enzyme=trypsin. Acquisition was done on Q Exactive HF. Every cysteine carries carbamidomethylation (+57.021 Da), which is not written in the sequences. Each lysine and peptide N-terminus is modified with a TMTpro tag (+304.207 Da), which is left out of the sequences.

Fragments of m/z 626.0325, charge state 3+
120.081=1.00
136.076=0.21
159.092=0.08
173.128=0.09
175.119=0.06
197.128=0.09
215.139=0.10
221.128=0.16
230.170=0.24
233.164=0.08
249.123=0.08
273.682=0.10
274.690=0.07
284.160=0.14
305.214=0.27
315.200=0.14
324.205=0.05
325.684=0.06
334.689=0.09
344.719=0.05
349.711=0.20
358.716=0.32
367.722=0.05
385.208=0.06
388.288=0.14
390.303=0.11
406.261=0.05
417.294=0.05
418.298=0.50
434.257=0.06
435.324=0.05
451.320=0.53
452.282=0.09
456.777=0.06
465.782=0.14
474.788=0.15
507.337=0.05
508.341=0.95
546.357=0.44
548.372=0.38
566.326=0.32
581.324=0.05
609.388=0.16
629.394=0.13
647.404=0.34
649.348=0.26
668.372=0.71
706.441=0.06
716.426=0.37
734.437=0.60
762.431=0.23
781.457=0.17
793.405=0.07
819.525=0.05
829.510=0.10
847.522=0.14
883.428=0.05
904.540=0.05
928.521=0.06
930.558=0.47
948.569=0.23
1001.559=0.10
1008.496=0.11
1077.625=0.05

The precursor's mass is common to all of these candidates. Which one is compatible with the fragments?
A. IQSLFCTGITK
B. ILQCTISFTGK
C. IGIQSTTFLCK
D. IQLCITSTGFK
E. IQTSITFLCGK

Candidate E. Per candidate, the matched b and y ions number 3 for A, 4 for B, 3 for C, 3 for D and 12 for E.

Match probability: 99%
Ions assigned:
120.081	imm F
197.128	internal IT-H2O
215.139	internal IT
221.128	internal TF-CO
249.123	internal TF
305.214	intact tag
334.689	y3++
390.303	a1
418.298	b1
451.320	y1
508.341	y2
546.357	b2
629.394	b3-H2O
647.404	b3
668.372	y3
706.441	a4
716.426	b4-H2O
734.437	b4
781.457	y4
819.525	a5
829.510	b5-H2O
847.522	b5
928.521	y5
930.558	b6-H2O
948.569	b6
1077.625	b7-H2O